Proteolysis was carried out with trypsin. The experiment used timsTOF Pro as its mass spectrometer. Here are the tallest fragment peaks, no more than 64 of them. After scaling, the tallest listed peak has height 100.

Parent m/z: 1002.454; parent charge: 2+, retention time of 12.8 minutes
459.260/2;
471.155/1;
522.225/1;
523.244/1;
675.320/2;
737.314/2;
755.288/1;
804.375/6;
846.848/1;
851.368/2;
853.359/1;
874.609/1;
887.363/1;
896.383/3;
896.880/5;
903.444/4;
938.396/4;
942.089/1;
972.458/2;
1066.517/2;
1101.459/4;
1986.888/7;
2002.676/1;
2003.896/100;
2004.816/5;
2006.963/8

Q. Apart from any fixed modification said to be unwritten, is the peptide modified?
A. Yes, report oxidation on M4 and carbamidomethylation on C16.

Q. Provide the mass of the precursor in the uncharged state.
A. 2002.893 Da. Working: subtract the proton mass 1.00728 from the m/z, then multiply by 2.

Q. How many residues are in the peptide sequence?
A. Residue count: 18.

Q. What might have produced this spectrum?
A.
1. VLVM(+15.99)DTEVYSNTGGQC(+57.02)SK, probability 0.99

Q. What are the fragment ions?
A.
mz,ion
459.260,b(4)
522.225,y(4)
737.314,y(7)
804.375,b(7)
846.848,y(15)^2
851.368,y(8)
887.363,y(16)-18^2
896.383,y(16)^2
896.880,y(16)^2 iso1
903.444,b(8)
938.396,y(9)
1066.517,b(9)
1101.459,y(10)
2003.896,precursor

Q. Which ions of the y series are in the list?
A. y4, y7, y8, y9, y10, y15 and y16.

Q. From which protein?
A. Pyruvate flavodoxin/ferredoxin oxidoreductase domain protein (Amuc_0799, B2UQ98), residues 1004 to 1021.

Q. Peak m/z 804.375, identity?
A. m/z 804.375 corresponds to b(7), i.e. the first 7 residues (VLVMDTE), charge 1+.